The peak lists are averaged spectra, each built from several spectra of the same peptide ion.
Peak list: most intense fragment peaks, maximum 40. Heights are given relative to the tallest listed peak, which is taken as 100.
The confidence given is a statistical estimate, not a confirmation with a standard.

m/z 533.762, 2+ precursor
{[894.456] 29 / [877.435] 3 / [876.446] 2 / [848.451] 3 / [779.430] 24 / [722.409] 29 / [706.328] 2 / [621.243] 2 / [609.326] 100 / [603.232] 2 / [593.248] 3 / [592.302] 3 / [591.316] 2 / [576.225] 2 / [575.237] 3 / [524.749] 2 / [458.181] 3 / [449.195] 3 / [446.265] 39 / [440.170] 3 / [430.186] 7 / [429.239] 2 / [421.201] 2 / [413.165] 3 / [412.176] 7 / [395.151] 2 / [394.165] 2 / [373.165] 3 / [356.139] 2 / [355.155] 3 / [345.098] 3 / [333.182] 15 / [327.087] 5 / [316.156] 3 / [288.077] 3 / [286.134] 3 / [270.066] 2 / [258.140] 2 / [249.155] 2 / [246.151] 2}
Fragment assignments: 246.151 = y2 +AR; 333.182 = y3 +S; 446.265 = y4 +L; 609.326 = y5 +Y; 722.409 = y6 +L; 779.430 = y7 +G; 894.456 = y8 +N(+0.98); 288.077 = b3 +GDN(+0.98); 345.098 = b4 +G; 458.181 = b5 +L; 621.243 = b6 +Y; 316.156 = y3-NH3; 429.239 = y4-NH3; 591.316 = y5-H2O; 592.302 = y5-NH3; 876.446 = y8-H2O; 877.435 = y8-NH3; 270.066 = b3-H2O; 327.087 = b4-H2O; 440.170 = b5-H2O; 603.232 = b6-H2O; 430.186 = a5; 593.248 = a6; 524.749 = precursor-H2O^2+; 286.134 = internal N(+0.98)GL; 449.195 = internal N(+0.98)GLY
Suggested sequence: GDN(+0.98)GLYLSAR
Confidence in the match: very high
Mods: deamidation on N3
Molecular formula: C45H71N13O17
Residues whose order the peaks leave open: G1-D2, A9-R10

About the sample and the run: Sample: Zea mays. Fragmentation technique: CID.